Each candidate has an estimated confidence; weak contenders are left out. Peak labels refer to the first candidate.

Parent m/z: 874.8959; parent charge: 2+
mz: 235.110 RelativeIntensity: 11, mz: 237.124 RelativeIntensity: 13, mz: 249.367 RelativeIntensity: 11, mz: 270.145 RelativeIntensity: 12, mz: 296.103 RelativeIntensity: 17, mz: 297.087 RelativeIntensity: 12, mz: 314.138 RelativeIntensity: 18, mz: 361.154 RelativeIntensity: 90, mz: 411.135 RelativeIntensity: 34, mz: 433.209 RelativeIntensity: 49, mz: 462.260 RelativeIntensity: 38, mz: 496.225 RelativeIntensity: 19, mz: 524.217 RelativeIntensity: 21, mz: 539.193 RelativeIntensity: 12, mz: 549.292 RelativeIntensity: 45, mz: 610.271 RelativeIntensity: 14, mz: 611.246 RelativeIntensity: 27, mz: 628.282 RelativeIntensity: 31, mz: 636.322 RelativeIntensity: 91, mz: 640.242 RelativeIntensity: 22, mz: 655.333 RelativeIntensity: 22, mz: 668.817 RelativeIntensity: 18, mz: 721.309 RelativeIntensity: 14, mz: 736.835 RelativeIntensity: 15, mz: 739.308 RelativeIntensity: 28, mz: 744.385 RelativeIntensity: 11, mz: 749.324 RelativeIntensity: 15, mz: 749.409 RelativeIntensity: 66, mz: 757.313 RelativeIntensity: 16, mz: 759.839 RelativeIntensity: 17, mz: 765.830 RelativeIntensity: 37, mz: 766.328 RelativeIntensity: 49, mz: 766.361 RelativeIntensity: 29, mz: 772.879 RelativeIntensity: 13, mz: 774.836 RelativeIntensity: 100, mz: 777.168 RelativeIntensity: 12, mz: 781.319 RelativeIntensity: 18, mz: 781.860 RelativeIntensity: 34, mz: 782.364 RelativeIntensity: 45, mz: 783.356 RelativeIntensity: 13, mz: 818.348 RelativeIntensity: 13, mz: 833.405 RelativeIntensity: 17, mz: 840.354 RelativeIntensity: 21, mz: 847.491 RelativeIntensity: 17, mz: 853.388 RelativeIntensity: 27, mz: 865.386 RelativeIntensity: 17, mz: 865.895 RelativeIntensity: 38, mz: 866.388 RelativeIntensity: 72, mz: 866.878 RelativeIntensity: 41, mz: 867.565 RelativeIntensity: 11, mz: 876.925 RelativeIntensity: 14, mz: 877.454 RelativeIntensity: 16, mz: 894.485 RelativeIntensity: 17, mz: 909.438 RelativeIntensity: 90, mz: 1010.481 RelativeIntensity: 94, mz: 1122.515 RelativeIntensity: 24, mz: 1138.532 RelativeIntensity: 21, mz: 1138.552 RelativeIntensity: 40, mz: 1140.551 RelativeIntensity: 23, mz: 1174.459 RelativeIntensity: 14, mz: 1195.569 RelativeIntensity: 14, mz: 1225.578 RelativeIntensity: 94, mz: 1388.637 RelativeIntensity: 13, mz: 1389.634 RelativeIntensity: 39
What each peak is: 361.154 -> b3, 411.135 -> int(C(cam)YS), 462.260 -> y4, 496.225 -> a4, 524.217 -> b4, 539.193 -> int(C(cam)YSQ), 549.292 -> y5, 611.246 -> b5, 636.322 -> y6, 721.309 -> b6-H2O, 739.308 -> b6, 749.409 -> y7, 765.830 -> y13-H2O^2, 766.328 -> y13-NH3^2, 774.836 -> y13^2, 840.354 -> b7, 865.895 -> precursor-H2O^2, 866.388 -> precursor-NH3^2, 909.438 -> y8, 1010.481 -> y9, 1138.532 -> y10, 1225.578 -> y11, 1388.637 -> y12
Top candidate: SLC(cam)YSQTC(cam)LSSSEVK
Match confidence: 0.99
Modifications: carbamidomethylation on C3 and carbamidomethylation on C8; Elemental formula: C71H117N19O28S2; Calculated mass: 1747.7757 Da; Intensity explained: 57%; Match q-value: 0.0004; Residues whose order the peaks leave open: S1-L2, S12-K15

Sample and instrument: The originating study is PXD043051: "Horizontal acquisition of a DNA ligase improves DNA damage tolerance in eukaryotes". organism=Adineta vaga. Conditions of this sample: material: whole animal soluble protein extract. Digest: trypsin. The instrument was timsTOF Pro.